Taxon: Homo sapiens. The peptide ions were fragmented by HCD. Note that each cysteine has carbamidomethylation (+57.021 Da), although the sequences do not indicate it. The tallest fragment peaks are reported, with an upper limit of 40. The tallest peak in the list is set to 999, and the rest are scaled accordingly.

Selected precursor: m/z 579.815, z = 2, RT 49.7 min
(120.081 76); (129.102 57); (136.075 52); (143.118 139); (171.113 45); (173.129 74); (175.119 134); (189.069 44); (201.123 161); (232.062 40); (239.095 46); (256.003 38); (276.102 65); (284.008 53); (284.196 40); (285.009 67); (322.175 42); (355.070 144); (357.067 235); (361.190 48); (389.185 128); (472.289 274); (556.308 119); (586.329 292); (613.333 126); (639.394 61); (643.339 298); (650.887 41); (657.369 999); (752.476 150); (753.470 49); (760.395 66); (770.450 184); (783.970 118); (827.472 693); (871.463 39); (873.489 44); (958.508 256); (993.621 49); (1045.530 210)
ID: LSMGIANPVTR, probability 90%
Molecular formula: C49H87N15O15S
Share of listed intensity explained: 61%
Cleavages seen: 7 of 10
Source protein: Vacuolar protein-sorting-associated protein 36 (VPS36, Q86VN1)
Order taken from the database: L1-S2, P8-T10
Fragment annotation: 143.12 internal-GI-28 | 171.11 internal-GI | 173.13 a2 | 175.12 y1 | 189.07 internal-MG | 201.12 b2 | 276.10 internal-SMG | 361.19 a4 | 389.19 b4 | 472.29 y4 | 586.33 y5 | 657.37 y6 | 770.45 y7 | 827.47 y8 | 958.51 y9